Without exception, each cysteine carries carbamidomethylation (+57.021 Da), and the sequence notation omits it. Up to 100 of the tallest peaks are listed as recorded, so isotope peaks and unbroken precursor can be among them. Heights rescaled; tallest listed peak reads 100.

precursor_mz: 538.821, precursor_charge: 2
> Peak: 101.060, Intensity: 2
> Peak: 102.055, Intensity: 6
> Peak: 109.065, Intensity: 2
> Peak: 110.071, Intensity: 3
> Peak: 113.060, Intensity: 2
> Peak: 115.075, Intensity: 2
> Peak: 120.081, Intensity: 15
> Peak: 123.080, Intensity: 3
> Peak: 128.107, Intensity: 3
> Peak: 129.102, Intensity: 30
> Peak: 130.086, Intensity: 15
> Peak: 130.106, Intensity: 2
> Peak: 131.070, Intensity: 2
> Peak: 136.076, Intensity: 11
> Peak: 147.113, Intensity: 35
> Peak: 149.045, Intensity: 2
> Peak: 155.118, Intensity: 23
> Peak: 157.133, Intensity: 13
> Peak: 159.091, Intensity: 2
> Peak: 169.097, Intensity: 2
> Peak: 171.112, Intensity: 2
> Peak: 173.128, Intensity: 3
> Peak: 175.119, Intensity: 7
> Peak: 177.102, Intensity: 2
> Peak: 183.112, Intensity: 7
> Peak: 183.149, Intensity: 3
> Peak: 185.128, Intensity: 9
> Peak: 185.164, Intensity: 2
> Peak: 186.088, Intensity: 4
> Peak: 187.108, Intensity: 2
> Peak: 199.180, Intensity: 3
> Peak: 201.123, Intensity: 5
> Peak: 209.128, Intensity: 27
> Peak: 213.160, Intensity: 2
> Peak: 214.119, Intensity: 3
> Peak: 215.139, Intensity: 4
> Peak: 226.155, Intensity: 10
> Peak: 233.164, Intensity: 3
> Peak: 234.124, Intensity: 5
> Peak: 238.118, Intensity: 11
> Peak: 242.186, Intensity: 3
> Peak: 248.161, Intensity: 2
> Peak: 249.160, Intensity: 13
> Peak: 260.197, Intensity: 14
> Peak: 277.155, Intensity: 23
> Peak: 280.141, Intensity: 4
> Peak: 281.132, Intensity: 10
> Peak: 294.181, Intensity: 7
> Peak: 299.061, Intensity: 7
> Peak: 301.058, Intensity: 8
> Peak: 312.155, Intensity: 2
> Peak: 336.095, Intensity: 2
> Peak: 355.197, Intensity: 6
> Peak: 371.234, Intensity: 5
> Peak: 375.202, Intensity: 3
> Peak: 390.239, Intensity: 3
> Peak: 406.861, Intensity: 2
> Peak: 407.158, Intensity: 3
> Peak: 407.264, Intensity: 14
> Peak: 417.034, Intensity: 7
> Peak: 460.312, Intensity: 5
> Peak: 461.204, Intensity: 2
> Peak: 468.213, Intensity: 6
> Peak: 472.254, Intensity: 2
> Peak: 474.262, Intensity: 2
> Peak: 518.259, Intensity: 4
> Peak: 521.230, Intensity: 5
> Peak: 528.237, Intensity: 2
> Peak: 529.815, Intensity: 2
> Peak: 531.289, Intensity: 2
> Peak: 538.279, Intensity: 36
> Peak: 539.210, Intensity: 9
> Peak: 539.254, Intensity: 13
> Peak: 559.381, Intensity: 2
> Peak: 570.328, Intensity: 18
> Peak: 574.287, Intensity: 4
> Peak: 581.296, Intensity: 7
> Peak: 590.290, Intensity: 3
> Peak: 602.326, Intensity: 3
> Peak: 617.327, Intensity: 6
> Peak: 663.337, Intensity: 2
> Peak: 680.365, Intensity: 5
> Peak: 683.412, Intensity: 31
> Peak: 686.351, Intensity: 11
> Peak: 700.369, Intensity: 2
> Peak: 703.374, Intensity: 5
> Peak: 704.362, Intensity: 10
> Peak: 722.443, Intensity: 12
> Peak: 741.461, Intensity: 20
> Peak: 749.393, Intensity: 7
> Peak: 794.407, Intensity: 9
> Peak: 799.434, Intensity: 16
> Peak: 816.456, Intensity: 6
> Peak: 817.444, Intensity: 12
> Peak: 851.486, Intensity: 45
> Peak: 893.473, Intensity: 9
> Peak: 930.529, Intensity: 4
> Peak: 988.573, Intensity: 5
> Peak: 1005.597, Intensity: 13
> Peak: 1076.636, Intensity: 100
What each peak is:
m/z 147.113: y1 +K
m/z 260.197: y2 +L
m/z 460.312: y4 +SL
m/z 559.381: y5 +V
m/z 722.443: y6 +Y
m/z 851.486: y7 +E
m/z 226.155: b2 +[+26.0157]-AK
m/z 355.197: b3 +E
m/z 518.259: b4 +Y
m/z 617.327: b5 +V
m/z 704.362: b6 +S
m/z 817.444: b7 +L
m/z 930.529: b8 +L
m/z 129.102: y1-H2O
m/z 130.086: y1-NH3
m/z 242.186: y2-H2O
m/z 209.128: b2-NH3
m/z 686.351: b6-H2O
m/z 799.434: b7-H2O
m/z 529.815: p-H2O 2+
m/z 1076.636: p
m/z 102.055: immonium E
m/z 136.076: immonium Y
m/z 130.106: y1-H2O iso1
Proposed peptide: [+26.0157]-AKEYVSLLK
Conf.: probable
Calculated monoisotopic mass: 1075.6277 Da | Intensity explained: 44% | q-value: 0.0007 | Stretches of unproven order: A1-K2

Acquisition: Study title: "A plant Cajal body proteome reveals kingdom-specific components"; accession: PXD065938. The specimen is from Nicotiana benthamiana. The sample: material: leaf nuclear fractions and isolated Cajal bodies; extract: fluorescence-activated sorted nuclei and particles, crosslink reversed; method: label-free, Orbitrap Exploris 480, top20 HCD; pooled peak list. Proteins were proteolysed with trypsin. Where isotope peaks gave a fragment's charge, it was converted to its singly charged m/z.